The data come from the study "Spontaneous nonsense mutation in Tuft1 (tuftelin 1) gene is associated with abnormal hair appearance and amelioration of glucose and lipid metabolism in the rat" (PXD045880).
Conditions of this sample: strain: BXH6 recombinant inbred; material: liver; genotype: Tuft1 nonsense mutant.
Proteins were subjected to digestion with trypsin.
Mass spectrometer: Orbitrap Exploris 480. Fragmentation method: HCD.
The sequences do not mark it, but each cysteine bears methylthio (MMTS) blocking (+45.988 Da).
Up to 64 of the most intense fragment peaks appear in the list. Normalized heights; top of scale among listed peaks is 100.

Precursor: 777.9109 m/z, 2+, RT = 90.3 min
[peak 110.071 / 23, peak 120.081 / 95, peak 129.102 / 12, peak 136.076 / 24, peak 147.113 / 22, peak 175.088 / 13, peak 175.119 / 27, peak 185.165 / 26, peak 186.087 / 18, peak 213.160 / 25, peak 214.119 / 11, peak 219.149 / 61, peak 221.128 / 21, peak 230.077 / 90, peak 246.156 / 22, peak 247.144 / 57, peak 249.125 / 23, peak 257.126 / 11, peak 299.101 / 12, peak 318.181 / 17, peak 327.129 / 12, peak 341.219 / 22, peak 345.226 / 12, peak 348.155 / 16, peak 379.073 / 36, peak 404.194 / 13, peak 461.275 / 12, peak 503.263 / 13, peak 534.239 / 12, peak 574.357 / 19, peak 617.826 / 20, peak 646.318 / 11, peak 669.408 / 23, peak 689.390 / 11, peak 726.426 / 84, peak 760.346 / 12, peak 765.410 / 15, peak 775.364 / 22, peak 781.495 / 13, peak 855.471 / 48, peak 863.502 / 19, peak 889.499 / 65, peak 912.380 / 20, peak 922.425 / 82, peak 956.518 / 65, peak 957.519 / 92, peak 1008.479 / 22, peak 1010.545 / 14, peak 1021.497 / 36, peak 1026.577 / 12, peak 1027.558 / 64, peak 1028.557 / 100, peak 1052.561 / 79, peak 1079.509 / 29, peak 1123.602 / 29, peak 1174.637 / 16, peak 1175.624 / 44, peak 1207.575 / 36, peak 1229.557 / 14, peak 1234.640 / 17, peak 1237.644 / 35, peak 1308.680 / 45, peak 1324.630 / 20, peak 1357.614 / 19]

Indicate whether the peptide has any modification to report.
No modifications to list.

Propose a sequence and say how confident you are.
VFANAYLSDLGGSIK - almost certain

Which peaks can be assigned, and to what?
147.11 (y_1), 461.28 (y_5), 574.36 (y_6), 689.39 (y_7), 889.50 (y_9), 1052.56 (y_10), 1123.60 (y_11), 1237.64 (y_12), 1308.68 (y_13), 247.14 (b_2), 318.18 (b_3), 503.26 (b_5), 129.10 (y_1-H2O), 219.15 (a_2), 257.13 (int(ANA)), 404.19 (int(FANA)), 120.08 (F immonium), 136.08 (Y immonium)
Probable co-eluting peptide: DNCFATEGPNLVAR/2 at m/z 776.85, with 175.12 (y_1), 230.08 (b_2), 246.16 (y_2), 345.23 (y_3), 379.07 (b_3), 669.41 (y_6), 726.43 (y_7), 855.47 (y_8), 956.52 (y_9), 1027.56 (y_10)